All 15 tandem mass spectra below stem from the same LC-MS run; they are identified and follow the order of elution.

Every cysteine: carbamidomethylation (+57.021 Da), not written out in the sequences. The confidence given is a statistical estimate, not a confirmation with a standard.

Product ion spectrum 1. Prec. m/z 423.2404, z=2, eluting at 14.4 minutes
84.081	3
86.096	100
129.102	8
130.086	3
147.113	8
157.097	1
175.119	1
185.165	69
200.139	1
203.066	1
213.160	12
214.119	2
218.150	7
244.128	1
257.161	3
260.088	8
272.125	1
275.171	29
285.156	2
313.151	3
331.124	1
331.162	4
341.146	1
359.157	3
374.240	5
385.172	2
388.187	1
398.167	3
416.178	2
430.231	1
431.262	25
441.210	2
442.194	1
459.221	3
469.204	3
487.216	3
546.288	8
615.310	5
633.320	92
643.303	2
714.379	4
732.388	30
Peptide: IVSDGVGAK - very strong
Taxon: Toxoplasma gondii
Assigned peaks:
ion	m/z
y1	147.113
y2	218.150
y3	275.171
y4	374.240
y5	431.262
y6	546.288
y7	633.320
y8	732.388
b2	213.160
y1-H2O	129.102
y1-NH3	130.086
y2-H2O	200.139
y3-H2O	257.161
y7-H2O	615.310
y8-H2O	714.379
a2	185.165
internal-GV	157.097
internal-SD	203.066
internal-GVG	214.119
internal-SDG	260.088
internal-DGV	272.125
internal-GVGA	285.156
internal-VSDG	359.157
K-NH3 immonium	84.081
L/I immonium	86.096

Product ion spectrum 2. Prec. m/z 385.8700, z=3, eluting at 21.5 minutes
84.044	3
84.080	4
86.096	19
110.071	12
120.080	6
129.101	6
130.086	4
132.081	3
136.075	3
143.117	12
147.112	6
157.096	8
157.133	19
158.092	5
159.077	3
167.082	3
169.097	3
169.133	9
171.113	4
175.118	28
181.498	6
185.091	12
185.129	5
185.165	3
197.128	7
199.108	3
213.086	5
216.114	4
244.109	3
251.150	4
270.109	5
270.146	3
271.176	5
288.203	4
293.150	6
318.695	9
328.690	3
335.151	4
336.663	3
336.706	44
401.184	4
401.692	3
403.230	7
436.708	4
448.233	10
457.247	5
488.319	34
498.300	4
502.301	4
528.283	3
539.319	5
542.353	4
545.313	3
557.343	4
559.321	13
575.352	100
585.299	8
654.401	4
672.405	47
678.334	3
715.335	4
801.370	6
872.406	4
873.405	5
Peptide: ALVASEHLCR - very strong
Taxon: Toxoplasma gondii
Assigned peaks:
ion	m/z
y1	175.118
y2	335.151
y3	448.233
y4	585.299
y4 2+	293.150
y6	801.370
y6 2+	401.184
y7	872.406
y7 2+	436.708
b2	185.129
y1-NH3	158.092
a2	157.133
E-H2O immonium	84.044
L/I immonium	86.096
H immonium	110.071

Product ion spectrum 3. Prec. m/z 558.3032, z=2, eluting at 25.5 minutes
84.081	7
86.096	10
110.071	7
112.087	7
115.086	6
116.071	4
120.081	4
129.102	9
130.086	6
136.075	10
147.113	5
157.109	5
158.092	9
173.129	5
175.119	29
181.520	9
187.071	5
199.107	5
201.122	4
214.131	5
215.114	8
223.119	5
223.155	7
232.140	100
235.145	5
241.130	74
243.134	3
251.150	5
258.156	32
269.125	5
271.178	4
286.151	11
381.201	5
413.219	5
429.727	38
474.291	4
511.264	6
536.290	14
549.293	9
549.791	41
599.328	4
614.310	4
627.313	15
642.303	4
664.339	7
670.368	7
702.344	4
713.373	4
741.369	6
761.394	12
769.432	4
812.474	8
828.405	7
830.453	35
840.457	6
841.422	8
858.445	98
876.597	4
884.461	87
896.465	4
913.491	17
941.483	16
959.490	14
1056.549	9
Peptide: TRPPFAVDGR - very strong
Taxon: Toxoplasma gondii
Assigned peaks:
ion	m/z
y1	175.119
y2	232.140
y6	664.339
y7	761.394
y7 2+	381.201
y8	858.445
y8 2+	429.727
b2	258.156
b5	599.328
b6	670.368
b7	769.432
b8	884.461
b9	941.483
y1-H2O	157.109
y1-NH3	158.092
y2-H2O	214.131
y2-NH3	215.114
y8-NH3	841.422
b2-NH3	241.130
a9	913.491
precursor-H2O 2+	549.293
precursor-NH3 2+	549.791
internal-PPFA	413.219
internal-PPFAVD	627.313
R-NH3 immonium	112.087
F immonium	120.081
Looks chimeric with: REPQMVSLR, charge 2, m/z 558.30; its peaks: b2 286.151, b4 511.264, b5 642.303, b6 741.369, b7 828.405, y7 830.453

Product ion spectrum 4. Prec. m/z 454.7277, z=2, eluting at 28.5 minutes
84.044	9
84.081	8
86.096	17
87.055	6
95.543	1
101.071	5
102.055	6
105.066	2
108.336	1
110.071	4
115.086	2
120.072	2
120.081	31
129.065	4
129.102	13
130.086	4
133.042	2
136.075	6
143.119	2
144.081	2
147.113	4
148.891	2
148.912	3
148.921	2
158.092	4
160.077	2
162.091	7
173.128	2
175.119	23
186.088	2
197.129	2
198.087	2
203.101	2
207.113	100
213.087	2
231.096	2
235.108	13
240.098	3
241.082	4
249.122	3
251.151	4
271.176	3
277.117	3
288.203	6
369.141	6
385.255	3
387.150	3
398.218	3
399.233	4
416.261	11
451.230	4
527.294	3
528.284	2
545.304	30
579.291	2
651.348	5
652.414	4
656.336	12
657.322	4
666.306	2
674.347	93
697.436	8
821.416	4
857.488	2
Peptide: SFEEQLR - very strong
Taxon: Toxoplasma gondii
Assigned peaks:
ion	m/z
y1	175.119
y2	288.203
y3	416.261
y4	545.304
y5	674.347
y6	821.416
b2	235.108
y1-NH3	158.092
y2-NH3	271.176
y3-NH3	399.233
y4-H2O	527.294
y5-H2O	656.336
y5-NH3	657.322
a2	207.113
internal-FE-CO	249.122
internal-FE	277.117
internal-EEQ-H2O	369.141
internal-EEQ	387.150
E-H2O immonium	84.044
L/I immonium	86.096
Q immonium	101.071
E immonium	102.055
F immonium	120.081

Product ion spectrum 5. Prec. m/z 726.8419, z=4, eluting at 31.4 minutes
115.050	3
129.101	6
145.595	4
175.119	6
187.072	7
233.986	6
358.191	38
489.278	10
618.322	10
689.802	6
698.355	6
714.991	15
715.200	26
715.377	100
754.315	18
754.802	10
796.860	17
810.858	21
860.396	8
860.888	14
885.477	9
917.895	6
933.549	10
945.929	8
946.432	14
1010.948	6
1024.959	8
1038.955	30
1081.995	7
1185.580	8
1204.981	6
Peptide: GGGEGQARPGDDTHDGIVGGGEGLPEGEKR - strong
Taxon: Toxoplasma gondii
Assigned peaks:
ion	m/z
y1	175.119
y4	489.278
y5	618.322
y6	715.377
y6 2+	358.191
y8	885.477
y12	1185.580
b2	115.050
b16 2+	754.315
b17 2+	810.858
b18 2+	860.396
b21 2+	945.929
b23 2+	1038.955
y6-NH3	698.355
y20-NH3 2+	1010.948
internal-GE	187.072
b21 2+ M+1	946.432

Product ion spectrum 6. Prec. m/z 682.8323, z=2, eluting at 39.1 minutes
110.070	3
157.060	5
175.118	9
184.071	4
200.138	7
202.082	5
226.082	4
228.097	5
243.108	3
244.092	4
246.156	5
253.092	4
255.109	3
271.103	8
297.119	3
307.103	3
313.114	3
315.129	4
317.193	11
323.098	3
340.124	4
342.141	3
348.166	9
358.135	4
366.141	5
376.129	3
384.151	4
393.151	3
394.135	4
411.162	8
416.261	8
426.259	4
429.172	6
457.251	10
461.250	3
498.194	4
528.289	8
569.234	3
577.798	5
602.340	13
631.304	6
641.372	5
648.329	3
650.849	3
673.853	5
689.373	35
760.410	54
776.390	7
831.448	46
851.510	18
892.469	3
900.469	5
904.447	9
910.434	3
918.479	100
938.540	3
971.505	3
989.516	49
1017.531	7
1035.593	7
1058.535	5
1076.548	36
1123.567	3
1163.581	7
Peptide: GGSSSASAASWVAAR - very strong
Taxon: Toxoplasma gondii
Assigned peaks:
ion	m/z
y1	175.118
y2	246.156
y3	317.193
y4	416.261
y5	602.340
y6	689.373
y7	760.410
y8	831.448
y9	918.479
y10	989.516
y11	1076.548
y12	1163.581
b3	202.082
y9-H2O	900.469
y10-H2O	971.505
y11-H2O	1058.535
b3-H2O	184.071
b4-H2O	271.103
b5-H2O	358.135
b6-H2O	429.172

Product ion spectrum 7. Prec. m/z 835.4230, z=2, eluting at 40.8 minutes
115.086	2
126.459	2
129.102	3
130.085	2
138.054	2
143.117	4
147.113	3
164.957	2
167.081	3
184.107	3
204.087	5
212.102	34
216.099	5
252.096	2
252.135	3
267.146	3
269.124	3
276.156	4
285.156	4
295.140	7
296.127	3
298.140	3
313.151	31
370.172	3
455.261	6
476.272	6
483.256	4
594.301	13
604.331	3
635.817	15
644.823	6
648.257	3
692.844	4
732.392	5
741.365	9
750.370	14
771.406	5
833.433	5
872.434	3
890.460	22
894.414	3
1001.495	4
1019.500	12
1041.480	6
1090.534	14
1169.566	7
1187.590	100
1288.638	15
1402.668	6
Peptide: GLPNTPAEGTQQSLEK - very strong
Taxon: Toxoplasma gondii
Assigned peaks:
ion	m/z
y1	147.113
y2	276.156
y4	476.272
y5	604.331
y6	732.392
y7	833.433
y8	890.460
y9	1019.500
y10	1090.534
y11	1187.590
y11 2+	594.301
y12	1288.638
y12 2+	644.823
y14 2+	750.370
b5	483.256
y1-H2O	129.102
y1-NH3	130.085
y9-H2O	1001.495
y12-H2O 2+	635.817
y13-H2O 2+	692.844
y14-H2O 2+	741.365
a2	143.117
a5	455.261
internal-PN-CO	184.107
internal-PN	212.102
internal-NT	216.099
internal-PNT-H2O	295.140
internal-PAE	298.140
internal-PNT	313.151

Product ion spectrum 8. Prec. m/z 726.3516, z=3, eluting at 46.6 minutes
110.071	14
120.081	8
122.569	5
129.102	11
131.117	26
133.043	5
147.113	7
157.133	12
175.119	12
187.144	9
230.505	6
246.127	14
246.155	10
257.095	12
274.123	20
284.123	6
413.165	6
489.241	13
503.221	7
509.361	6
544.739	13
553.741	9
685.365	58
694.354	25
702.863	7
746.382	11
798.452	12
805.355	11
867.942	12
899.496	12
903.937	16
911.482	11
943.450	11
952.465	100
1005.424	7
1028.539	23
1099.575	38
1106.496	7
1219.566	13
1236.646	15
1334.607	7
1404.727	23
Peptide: LCPGEESPAHAETLPVGGEAR - very strong
Taxon: Toxoplasma gondii
Assigned peaks:
ion	m/z
y1	175.119
y2	246.155
y5	489.241
y7	685.365
y8	798.452
y9	899.496
y10	1028.539
y11	1099.575
y12	1236.646
y14	1404.727
y14 2+	702.863
y15 2+	746.382
y18 2+	903.937
y19 2+	952.465
b2	274.123
y14-NH3 2+	694.354
y19-H2O 2+	943.450
a2	246.127
internal-PGE	284.123
internal-PGEE	413.165
H immonium	110.071
C(cam) immonium	133.043

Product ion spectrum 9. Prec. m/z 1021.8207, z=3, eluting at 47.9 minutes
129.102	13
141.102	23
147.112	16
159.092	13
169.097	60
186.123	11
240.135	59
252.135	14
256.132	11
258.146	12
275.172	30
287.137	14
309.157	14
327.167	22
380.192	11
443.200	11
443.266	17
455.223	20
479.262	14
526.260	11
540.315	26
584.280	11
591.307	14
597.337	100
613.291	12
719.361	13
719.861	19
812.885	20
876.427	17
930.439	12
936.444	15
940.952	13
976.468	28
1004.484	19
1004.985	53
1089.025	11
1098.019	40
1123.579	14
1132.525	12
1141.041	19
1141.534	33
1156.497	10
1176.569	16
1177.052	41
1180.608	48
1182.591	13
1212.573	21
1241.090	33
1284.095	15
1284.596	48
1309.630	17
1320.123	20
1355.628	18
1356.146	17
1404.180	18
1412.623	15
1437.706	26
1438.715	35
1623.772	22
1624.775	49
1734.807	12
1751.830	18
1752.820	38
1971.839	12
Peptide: VGTPAASGAASWGAQGAGEGAEGPTRGDGPPAGAK - strong
Taxon: Toxoplasma gondii
Assigned peaks:
ion	m/z
y1	147.112
y3	275.172
y5	443.266
y6	540.315
y7	597.337
y12	1123.579
y13	1180.608
y14	1309.630
y16	1437.706
y16 2+	719.361
y18	1623.772
y20	1751.830
y20 2+	876.427
y23 2+	1004.484
y25 2+	1141.041
y29 2+	1284.095
b3	258.146
b27 2+	1176.569
y20-NH3	1734.807
y24-NH3 2+	1089.025
y25-NH3 2+	1132.525
b3-H2O	240.135
b6-H2O	479.262
a2	129.102
internal-GPP	252.135
internal-GTP	256.132
internal-AASG	287.137
internal-GTPA	327.167
internal-PAASGA	455.223
internal-PTRGDG	584.280
W immonium	159.092
y16 2+ M+1	719.861
y25 2+ M+1	1141.534
y16 M+1	1438.715
y20 M+1	1752.820

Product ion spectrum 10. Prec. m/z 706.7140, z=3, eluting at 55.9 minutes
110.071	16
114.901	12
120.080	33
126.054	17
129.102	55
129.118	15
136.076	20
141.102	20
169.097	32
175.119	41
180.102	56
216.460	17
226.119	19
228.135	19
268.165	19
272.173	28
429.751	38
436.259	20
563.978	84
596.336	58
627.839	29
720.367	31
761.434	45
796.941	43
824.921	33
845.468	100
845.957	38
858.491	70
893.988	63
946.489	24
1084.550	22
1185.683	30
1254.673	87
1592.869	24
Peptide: IM[Oxidation]APPPGALPANNPPHALAPR - strong
Taxon: Toxoplasma gondii
Assigned peaks:
ion	m/z
y1	175.119
y2	272.173
y7	761.434
y8	858.491
y8 2+	429.751
y12	1254.673
y12 2+	627.839
y16	1592.869
y16 2+	796.941
y17 2+	845.468
y18 2+	893.988
b3-CH4SO	268.165
internal-AP-CO	141.102
internal-AP	169.097
internal-PGA	226.119
internal-PPGAL	436.259
H immonium	110.071

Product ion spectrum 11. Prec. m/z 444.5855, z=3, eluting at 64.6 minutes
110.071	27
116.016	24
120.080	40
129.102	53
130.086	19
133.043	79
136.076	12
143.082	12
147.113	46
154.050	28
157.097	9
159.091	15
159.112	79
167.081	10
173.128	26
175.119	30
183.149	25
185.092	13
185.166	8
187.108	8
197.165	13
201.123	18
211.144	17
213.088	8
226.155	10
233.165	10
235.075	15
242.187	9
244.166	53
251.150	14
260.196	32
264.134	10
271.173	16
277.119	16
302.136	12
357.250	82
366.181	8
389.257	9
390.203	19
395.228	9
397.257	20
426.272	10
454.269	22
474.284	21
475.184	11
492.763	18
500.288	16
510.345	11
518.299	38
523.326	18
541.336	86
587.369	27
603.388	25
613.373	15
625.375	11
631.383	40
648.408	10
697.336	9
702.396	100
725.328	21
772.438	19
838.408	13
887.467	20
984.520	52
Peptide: KLFELCPSPLK - very strong
Taxon: Toxoplasma gondii
Assigned peaks:
ion	m/z
y1	147.113
y2	260.196
y3	357.250
y5	541.336
y5 2+	271.173
b2	242.187
b3	389.257
b4	518.299
b5	631.383
y1-H2O	129.102
y1-NH3	130.086
y4-H2O	426.272
y5-H2O	523.326
b4-H2O	500.288
b5-H2O	613.373
a5	603.388
internal-LFE	390.203
internal-PSPL	395.228
F immonium	120.080
C(cam) immonium	133.043

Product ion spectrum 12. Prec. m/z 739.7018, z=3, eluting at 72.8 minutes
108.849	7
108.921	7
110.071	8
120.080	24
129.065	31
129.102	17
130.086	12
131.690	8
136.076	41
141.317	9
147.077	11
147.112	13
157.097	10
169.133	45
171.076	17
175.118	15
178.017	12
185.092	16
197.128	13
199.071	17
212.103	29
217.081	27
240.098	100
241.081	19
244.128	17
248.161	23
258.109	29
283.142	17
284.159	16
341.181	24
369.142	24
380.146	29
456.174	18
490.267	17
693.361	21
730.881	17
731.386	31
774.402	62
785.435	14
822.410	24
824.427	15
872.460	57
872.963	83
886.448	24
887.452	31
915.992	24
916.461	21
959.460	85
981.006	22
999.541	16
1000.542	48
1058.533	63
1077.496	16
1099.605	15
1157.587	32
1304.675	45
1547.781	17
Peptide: EQESPVSGVFVVHETCALTK - very strong
Taxon: Toxoplasma gondii
Assigned peaks:
ion	m/z
y1	147.112
y2	248.161
y6	693.361
y7	822.410
y8	959.460
y9	1058.533
y10	1157.587
y11	1304.675
y13 2+	730.881
y14	1547.781
y14 2+	774.402
y16 2+	872.460
y17 2+	915.992
b2	258.109
y1-H2O	129.102
y1-NH3	130.086
b2-H2O	240.098
b2-NH3	241.081
b3-H2O	369.142
b4-H2O	456.174
internal-GV	157.097
internal-PV-CO	169.133
internal-SP	185.092
internal-PV	197.128
internal-ES-H2O	199.071
internal-ES	217.081
internal-VSG	244.128
internal-SPV	284.159
internal-PVSG	341.181
H immonium	110.071
F immonium	120.080
y16 2+ M+1	872.963

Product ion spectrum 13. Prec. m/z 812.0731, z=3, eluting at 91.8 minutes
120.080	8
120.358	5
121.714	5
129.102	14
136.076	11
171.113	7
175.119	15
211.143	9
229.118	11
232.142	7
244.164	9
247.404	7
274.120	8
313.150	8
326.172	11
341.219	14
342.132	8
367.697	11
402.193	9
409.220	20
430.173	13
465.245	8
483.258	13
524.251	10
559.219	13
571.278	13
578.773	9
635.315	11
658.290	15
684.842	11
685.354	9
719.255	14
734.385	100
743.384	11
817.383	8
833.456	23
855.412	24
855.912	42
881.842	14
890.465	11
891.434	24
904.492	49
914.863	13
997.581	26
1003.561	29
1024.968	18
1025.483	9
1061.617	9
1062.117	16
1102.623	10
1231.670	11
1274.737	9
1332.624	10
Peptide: GSSVAVLCPGM[Oxidation]GAEVVAVPLDYAR - strong
Taxon: Toxoplasma gondii
Assigned peaks:
ion	m/z
y1	175.119
y3	409.220
y4	524.251
y6	734.385
y6 2+	367.697
y7	833.456
y8	904.492
y9	1003.561
y10	1102.623
y11	1231.670
b5	402.193
b4-H2O	313.150
b6-H2O	483.258
internal-PLD	326.172
internal-PGM[Oxidation]GAE	559.219
Y immonium	136.076

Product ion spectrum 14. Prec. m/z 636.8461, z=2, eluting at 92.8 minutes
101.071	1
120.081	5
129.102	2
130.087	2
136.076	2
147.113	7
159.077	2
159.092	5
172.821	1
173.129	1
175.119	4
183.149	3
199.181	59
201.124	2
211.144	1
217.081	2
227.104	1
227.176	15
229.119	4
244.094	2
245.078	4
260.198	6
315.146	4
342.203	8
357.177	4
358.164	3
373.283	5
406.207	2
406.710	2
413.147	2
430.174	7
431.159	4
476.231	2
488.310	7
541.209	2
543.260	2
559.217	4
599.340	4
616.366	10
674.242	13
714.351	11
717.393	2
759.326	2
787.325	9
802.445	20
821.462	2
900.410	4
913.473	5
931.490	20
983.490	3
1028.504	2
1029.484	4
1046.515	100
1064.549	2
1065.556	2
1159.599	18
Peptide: LLDEWQDILK - very strong
Taxon: Toxoplasma gondii
Assigned peaks:
ion	m/z
y1	147.113
y2	260.198
y3	373.283
y4	488.310
y5	616.366
y6	802.445
y7	931.490
y8	1046.515
y9	1159.599
b2	227.176
b3	342.203
b7	900.410
y1-H2O	129.102
y1-NH3	130.087
y5-NH3	599.340
y7-H2O	913.473
y8-H2O	1028.504
y8-NH3	1029.484
a2	199.181
internal-LD-CO	201.124
internal-DE-CO	217.081
internal-LD	229.119
internal-QD	244.094
internal-DE	245.078
internal-WQ	315.146
internal-QDI	357.177
internal-LDE	358.164
internal-DEW-H2O	413.147
internal-WQD	430.174
internal-DEW	431.159
internal-WQDI	543.260
internal-DEWQ	559.217
Q immonium	101.071
W immonium	159.092

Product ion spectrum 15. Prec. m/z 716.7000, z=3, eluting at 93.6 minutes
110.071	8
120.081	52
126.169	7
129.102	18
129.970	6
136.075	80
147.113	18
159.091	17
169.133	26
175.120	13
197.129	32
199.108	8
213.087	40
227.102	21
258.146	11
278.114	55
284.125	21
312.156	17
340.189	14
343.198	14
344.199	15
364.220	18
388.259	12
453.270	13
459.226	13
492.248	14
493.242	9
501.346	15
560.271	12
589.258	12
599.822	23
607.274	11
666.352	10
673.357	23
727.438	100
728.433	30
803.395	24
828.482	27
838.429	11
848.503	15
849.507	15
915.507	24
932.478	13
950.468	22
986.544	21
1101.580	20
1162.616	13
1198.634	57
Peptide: GGYLTDPVFPDASTPELLQK - very strong
Taxon: Toxoplasma gondii
Assigned peaks:
ion	m/z
y1	147.113
y3	388.259
y4	501.346
y6	727.438
y6 2+	364.220
y7	828.482
y8	915.507
y9	986.544
y10	1101.580
y11	1198.634
y11 2+	599.822
y12 2+	673.357
b3	278.114
b5	492.248
b6	607.274
b8	803.395
b9	950.468
y1-H2O	129.102
y2-NH3	258.146
b6-H2O	589.258
internal-PV-CO	169.133
internal-PV	197.129
internal-TP	199.108
internal-DP	213.087
internal-PE	227.102
internal-PDA	284.125
internal-DPV	312.156
internal-PEL	340.189
internal-PVF	344.199
internal-PELL	453.270
internal-DPVF	459.226
F immonium	120.081
Y immonium	136.075

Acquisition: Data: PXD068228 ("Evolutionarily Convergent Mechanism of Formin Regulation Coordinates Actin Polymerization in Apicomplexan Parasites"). Taxon: Toxoplasma gondii ME49. Experimental condition: strain: ME49; extract: in-gel tryptic digest. Digestion of the proteins employed trypsin. The peptides were measured on Orbitrap Eclipse.